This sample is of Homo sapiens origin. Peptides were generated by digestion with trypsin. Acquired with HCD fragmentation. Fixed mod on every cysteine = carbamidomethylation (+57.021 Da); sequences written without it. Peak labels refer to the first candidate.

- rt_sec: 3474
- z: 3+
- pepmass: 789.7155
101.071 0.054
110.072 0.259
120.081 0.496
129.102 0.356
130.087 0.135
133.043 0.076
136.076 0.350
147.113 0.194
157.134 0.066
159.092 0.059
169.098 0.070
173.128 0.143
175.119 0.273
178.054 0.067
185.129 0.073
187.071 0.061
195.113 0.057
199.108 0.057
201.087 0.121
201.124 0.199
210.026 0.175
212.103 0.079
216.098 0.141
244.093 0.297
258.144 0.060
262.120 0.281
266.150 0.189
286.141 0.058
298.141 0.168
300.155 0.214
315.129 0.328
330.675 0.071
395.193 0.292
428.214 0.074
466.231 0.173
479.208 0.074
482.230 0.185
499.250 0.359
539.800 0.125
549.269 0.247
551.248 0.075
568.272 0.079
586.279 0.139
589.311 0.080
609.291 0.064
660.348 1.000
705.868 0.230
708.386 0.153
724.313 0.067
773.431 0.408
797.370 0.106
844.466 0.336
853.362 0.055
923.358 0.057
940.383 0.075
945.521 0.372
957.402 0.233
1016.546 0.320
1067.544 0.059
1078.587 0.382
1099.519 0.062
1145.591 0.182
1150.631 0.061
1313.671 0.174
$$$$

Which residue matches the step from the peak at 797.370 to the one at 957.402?
The gap amounts to 160.032; the matching residue is cysteine (C) with carbamidomethylation at residue mass 160.031.

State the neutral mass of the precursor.
The value is 2366.125 Da, the product of (m/z − 1.00728) and 3.

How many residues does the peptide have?
Number of residues: 23.

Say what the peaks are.
175.119 (y1+ +R) | 660.348 (y6+) | 330.675 (y6++) | 773.431 (y7+ +L) | 844.466 (y8+ +A) | 945.521 (y9+ +T) | 1016.546 (y10+ +A) | 1145.591 (y11+ +E) | 1313.671 (y13+ +PA) | 705.868 (y14++ +P) | 286.141 (b3+ +SPT) | 499.250 (b5+ +NV) | 586.279 (b6+ +S) | 797.370 (b8+ +PN) | 957.402 (b9+ +C) | 482.230 (b5-NH3+) | 568.272 (b6-H2O+) | 940.383 (b9-NH3+) | 258.144 (a3+) | 157.134 (int AL-CO) | 169.098 (int PA) | 185.129 (int AL) | 195.113 (int PP) | 199.108 (int PT) | 201.087 (int AE) | 212.103 (int PN) | 216.098 (int TN) | 266.150 (int PPA) | 298.141 (int PAE) | 395.193 (int PPAE) | 466.231 (int PPAEA) | 120.081 (F immonium) | 133.043 (C(cam) immonium)

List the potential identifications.
SPTNVSPNCPPAEATALPFSGPR
Confidence in the match: very strong, 99%

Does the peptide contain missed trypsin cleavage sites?
The peptide contains none.

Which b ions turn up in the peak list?
b3, b5, b6, b8 and b9.